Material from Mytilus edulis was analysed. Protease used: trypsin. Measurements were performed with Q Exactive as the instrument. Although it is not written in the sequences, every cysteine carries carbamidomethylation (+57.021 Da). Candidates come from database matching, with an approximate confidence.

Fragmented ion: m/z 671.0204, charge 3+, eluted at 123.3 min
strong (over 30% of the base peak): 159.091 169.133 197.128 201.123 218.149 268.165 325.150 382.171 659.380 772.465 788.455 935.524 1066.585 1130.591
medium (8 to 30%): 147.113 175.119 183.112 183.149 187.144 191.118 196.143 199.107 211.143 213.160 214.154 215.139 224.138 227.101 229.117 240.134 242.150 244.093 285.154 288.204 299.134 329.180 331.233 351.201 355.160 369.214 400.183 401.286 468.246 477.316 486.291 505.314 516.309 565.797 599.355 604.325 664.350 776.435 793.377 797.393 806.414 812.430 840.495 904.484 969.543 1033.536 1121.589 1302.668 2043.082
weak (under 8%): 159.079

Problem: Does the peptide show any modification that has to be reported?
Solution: Yes (oxidation on M14).

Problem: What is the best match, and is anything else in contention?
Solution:
  EVNGIPVATPEQLM[Oxidation]DIIR	0.99

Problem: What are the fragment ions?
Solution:
* 175.119 = y1
* 201.123 = a2
* 229.117 = b2
* 268.165 = int. GIP
* 285.154 = int. NGI
* 288.204 = y2
* 325.150 = b3-H2O
* 355.160 = int. PEQ
* 369.214 = int. PVAT
* 382.171 = b4-H2O
* 400.183 = b4
* 401.286 = y3
* 468.246 = int. PEQL
* 516.309 = y4
* 565.797 = y9^2+
* 599.355 = y5-CH4SO
* 776.435 = y6
* 840.495 = y7-CH4SO
* 904.484 = y7
* 1033.536 = y8
* 1066.585 = y9-CH4SO
* 1130.591 = y9
* 1302.668 = y11

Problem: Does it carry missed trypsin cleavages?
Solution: The peptide contains none.

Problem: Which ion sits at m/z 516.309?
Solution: m/z 516.309 is labelled y4, which refers to the last 4 residues (DIIR), charge 1+.

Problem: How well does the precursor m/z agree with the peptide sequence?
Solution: Error -3.1 ppm vs. calculated m/z 671.0225.